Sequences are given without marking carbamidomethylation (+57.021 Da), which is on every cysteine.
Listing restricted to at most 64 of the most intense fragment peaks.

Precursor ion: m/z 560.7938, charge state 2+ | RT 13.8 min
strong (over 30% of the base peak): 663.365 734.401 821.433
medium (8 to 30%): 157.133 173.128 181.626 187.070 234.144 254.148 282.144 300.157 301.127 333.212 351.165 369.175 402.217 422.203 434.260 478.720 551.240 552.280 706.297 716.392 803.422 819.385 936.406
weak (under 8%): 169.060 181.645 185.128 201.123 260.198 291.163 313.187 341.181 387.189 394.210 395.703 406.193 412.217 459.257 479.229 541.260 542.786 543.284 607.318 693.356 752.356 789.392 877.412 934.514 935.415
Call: EGLSATQTVSK [confident, 99%]
Modified residues: none
Calculated mass: 1119.5772 Da
Mass error: -3.7 ppm
Share of listed intensity explained: 61%
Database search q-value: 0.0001
From protein: Orotate phosphoribosyltransferase 1 (URA5, P13298)
Measured neutral mass: 1119.573 Da
Assigned peaks: 821.43 y8, 663.37 y6, 734.40 y7, 234.14 y2, 187.07 b2, 434.26 y4, 369.18 b4-H2O, 803.42 y8-H2O, 716.39 y7-H2O, 173.13 int(LS-CO), 402.22 y8-H2O++, 282.14 b3-H2O, 552.28 precursor-NH3++, 300.16 b3, 333.21 y3, 169.06 b2-H2O, 387.19 b4, 934.51 y9, 541.26 b6-H2O, 201.12 int(LS)

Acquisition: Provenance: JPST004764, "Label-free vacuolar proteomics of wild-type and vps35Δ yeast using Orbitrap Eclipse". The sample was obtained from Saccharomyces cerevisiae. Sample details: strain: BY4741; material: isolated vacuoles; genotype: vps35 deletion; time: stationary phase. Protease used: trypsin. Acquisition: HCD on Orbitrap Eclipse.